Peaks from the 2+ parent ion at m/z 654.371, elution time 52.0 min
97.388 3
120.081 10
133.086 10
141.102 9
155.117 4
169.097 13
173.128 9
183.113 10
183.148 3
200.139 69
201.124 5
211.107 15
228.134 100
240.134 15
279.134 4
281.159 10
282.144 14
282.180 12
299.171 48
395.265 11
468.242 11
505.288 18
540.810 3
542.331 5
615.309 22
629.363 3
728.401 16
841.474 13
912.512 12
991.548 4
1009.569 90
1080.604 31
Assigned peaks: 468.242 = y4; 615.309 = y5 +F; 728.401 = y6 +I; 841.474 = y7 +L; 912.512 = y8 +A; 1009.569 = y9 +P; 505.288 = y9^2; 1080.604 = y10 +A; 540.810 = y10^2; 228.134 = b2 +NL; 299.171 = b3 +A; 991.548 = y9-18; 211.107 = b2-17; 281.159 = b3-18; 282.144 = b3-17; 200.139 = a2; 141.102 = AP-28 internal; 169.097 = AP internal; 240.134 = APA internal; 282.180 = LAP internal; 395.265 = PALI internal; 542.331 = PALIF internal; 629.363 = PALIFS internal; 120.081 = imm(F)
Proposed peptide: NLAPALIFSFSK, 99%
PTMs: none; Monoisotopic mass: 1306.7285 Da; Share of listed intensity explained: 92%; Backbone bonds with an ion: 7 of 11; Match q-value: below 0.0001; Neutral mass: 1306.727 Da; Stretches of unproven order: N1-L2, S9-K12

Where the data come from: Origin (species): Nezara viridula. Experimental condition: material: salivary glands; sex and stage: mature female; extract: soluble protein extract, trypsin digest. Protease for the digest: trypsin. Instrument | Q Exactive Plus.